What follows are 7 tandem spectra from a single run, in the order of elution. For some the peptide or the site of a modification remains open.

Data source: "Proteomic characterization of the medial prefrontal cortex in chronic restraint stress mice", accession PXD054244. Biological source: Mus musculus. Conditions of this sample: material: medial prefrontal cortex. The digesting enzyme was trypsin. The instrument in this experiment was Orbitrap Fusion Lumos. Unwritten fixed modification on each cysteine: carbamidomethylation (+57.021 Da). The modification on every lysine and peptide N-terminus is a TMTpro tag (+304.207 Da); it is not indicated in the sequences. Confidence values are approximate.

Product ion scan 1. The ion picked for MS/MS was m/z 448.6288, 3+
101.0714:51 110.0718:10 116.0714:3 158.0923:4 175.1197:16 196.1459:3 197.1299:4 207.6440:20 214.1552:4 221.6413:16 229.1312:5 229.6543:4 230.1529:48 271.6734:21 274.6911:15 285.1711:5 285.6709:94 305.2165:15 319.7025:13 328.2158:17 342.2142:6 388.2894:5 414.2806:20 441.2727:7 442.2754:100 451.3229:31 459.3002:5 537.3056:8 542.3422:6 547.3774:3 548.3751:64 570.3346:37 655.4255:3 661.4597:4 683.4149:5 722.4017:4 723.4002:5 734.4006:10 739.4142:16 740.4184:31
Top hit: not identified
Observed mass: 1342.865 Da

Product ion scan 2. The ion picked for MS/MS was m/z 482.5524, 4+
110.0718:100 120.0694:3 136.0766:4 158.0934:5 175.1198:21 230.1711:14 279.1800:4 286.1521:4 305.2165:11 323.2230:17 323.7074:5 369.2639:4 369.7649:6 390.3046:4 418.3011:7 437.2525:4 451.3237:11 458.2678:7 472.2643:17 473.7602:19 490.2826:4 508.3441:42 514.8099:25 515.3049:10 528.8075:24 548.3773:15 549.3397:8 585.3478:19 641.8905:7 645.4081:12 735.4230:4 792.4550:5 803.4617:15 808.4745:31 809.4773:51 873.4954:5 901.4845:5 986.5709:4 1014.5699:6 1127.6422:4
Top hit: SPRIKQLSFSR
Chance of being right: 0.25
Observed mass: 1926.180 Da
Peaks accounted for:
110.0718 100 ?
120.0694 3 ?
136.0766 4 ?
158.0934 5 y1-NH3
175.1198 21 y1
230.1711 14 ?
279.1800 4 ?
286.1521 4 ?
305.2165 11 tag ion
323.2230 17 ?
323.7074 5 ?
369.2639 4 ?
369.7649 6 ?
390.3046 4 ?
418.3011 7 ?
437.2525 4 ?
451.3237 11 ?
458.2678 7 ?
472.2643 17 ?
473.7602 19 ?
490.2826 4 ?
508.3441 42 ?
514.8099 25 ?
515.3049 10 ?
528.8075 24 ?
548.3773 15 ?
549.3397 8 ?
585.3478 19 y7^2+
641.8905 7 y8^2+
645.4081 12 b3
735.4230 4 ?
792.4550 5 ?
803.4617 15 ?
808.4745 31 ?
809.4773 51 ?
873.4954 5 ?
901.4845 5 ?
986.5709 4 ?
1014.5699 6 ?
1127.6422 4 ?

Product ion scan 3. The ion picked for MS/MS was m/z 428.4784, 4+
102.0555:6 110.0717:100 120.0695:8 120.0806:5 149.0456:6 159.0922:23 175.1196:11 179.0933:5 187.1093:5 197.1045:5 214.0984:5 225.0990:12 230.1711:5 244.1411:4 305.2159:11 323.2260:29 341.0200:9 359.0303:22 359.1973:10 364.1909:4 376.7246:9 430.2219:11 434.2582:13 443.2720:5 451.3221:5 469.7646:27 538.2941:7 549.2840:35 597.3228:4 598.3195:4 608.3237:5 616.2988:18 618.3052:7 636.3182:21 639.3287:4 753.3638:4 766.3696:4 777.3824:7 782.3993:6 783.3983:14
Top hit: none found
Observed mass: 1709.884 Da

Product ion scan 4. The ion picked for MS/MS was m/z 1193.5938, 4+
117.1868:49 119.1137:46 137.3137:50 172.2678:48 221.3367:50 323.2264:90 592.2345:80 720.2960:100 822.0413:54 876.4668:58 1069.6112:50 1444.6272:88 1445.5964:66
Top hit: no confident match
Observed mass: 4770.346 Da

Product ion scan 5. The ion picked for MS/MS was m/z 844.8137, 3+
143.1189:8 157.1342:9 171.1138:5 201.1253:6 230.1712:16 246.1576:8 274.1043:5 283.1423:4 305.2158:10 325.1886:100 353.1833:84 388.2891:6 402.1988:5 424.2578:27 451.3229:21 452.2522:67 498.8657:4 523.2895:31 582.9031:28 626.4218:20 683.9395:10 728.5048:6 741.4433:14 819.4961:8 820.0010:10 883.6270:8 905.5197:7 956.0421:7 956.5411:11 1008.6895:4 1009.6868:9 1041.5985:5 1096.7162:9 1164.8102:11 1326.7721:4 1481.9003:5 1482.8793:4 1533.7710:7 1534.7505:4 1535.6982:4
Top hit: NM[Oxidation]EARENNQELKK
Chance of being right: 0.65
Observed mass: 2531.419 Da
Peaks accounted for:
143.1189 8 ?
157.1342 9 ?
171.1138 5 ?
201.1253 6 ?
230.1712 16 ?
246.1576 8 ?
274.1043 5 ?
283.1423 4 ?
305.2158 10 tag ion
325.1886 100 ?
353.1833 84 ?
388.2891 6 ?
402.1988 5 ?
424.2578 27 ?
451.3229 21 y1
452.2522 67 ?
498.8657 4 ?
523.2895 31 ?
582.9031 28 ?
626.4218 20 ?
683.9395 10 ?
728.5048 6 ?
741.4433 14 ?
819.4961 8 ?
820.0010 10 ?
883.6270 8 y2
905.5197 7 ?
956.0421 7 ?
956.5411 11 ?
1008.6895 4 ?
1009.6868 9 ?
1041.5985 5 ?
1096.7162 9 ?
1164.8102 11 ?
1326.7721 4 ?
1481.9003 5 y7
1482.8793 4 ?
1533.7710 7 ?
1534.7505 4 ?
1535.6982 4 ?

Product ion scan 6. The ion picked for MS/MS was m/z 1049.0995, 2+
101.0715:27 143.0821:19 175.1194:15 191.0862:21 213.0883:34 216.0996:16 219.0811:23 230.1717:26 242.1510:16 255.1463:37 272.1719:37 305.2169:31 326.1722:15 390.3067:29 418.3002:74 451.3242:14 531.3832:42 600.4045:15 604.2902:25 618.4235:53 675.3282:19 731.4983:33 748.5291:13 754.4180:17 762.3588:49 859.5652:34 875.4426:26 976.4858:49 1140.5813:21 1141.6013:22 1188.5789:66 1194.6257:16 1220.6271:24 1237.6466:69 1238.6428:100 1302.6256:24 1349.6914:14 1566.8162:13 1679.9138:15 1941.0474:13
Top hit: unassigned
Observed mass: 2096.184 Da

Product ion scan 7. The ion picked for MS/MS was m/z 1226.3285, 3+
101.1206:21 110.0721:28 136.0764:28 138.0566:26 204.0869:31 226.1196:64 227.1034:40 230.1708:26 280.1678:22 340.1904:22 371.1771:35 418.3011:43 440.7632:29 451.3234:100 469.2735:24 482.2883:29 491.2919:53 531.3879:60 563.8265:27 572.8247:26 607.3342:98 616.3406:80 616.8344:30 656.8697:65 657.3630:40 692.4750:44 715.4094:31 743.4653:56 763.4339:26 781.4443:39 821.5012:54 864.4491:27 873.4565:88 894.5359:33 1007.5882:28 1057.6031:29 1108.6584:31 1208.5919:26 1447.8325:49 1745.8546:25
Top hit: LLPDHTYSVVSGGDPLCIPELTWEQLK isolated at M+1
Chance of being right: 0.90
Share of listed intensity explained: 72%
Observed mass: 3675.964 Da (M+1 peak)
Peaks accounted for:
101.1206 21 ?
110.0721 28 imm. H
136.0764 28 imm. Y
138.0566 26 ?
204.0869 31 ?
226.1196 64 ?
227.1034 40 PE internal
230.1708 26 ?
280.1678 22 ?
340.1904 22 IPE internal
371.1771 35 PLC internal
418.3011 43 b1
440.7632 29 b5^2+
451.3234 100 y1
469.2735 24 ?
482.2883 29 b6-H2O^2+
491.2919 53 b6^2+
531.3879 60 b2
563.8265 27 b7-H2O^2+
572.8247 26 b7^2+
607.3342 98 b8-H2O^2+
616.3406 80 b8^2+
616.8344 30 ?
656.8697 65 b9-H2O^2+
657.3630 40 ?
692.4750 44 y3
715.4094 31 b10^2+
743.4653 56 b4
763.4339 26 ?
781.4443 39 ?
821.5012 54 y4
864.4491 27 b14-H2O^2+
873.4565 88 b14^2+
894.5359 33 ?
1007.5882 28 y5
1057.6031 29 ?
1108.6584 31 y6
1208.5919 26 ?
1447.8325 49 y9
1745.8546 25 ?